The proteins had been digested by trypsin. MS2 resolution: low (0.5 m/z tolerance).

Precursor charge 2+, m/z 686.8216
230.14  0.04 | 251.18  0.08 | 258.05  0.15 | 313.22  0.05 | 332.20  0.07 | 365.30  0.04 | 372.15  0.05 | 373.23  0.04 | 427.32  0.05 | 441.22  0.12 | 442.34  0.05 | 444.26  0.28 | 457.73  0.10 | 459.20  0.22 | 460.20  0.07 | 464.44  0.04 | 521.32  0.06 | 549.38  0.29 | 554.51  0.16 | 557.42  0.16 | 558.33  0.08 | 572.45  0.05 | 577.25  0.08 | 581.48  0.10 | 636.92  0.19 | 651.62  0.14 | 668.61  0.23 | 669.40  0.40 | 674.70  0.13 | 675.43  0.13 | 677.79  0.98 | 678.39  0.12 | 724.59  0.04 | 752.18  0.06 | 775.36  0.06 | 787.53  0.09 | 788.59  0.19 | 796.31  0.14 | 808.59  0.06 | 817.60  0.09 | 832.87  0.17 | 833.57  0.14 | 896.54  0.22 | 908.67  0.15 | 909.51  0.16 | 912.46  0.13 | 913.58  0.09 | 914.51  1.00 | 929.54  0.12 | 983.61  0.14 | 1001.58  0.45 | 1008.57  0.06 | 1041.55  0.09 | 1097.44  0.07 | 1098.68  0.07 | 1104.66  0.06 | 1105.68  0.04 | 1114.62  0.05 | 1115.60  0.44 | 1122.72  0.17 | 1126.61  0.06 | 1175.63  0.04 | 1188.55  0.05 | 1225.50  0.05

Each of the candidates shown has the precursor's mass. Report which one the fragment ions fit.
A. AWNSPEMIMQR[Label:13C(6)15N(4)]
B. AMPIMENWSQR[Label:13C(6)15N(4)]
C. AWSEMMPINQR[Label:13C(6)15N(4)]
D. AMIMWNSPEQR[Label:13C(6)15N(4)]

Answer: A
b and y ions that find a matching peak: 15 for A, 4 for B, 9 for C and 4 for D.

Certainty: 99%
Labelled peaks:
230.14: a2
258.05: b2
313.22: y2
372.15: b3
427.32: y3-NH3
441.22: b4-H2O
444.26: y3
457.73: y7 2+
459.20: b4
460.20: b4 13C
549.38: y9-H2O 2+
557.42: y4
651.62: y10 2+
677.79: precursor-H2O 2+
896.54: y7-H2O
912.46: b8-NH3
913.58: b8-NH3 13C
914.51: y7
929.54: b8
983.61: y8-H2O
1001.58: y8
1115.60: y9
1188.55: b10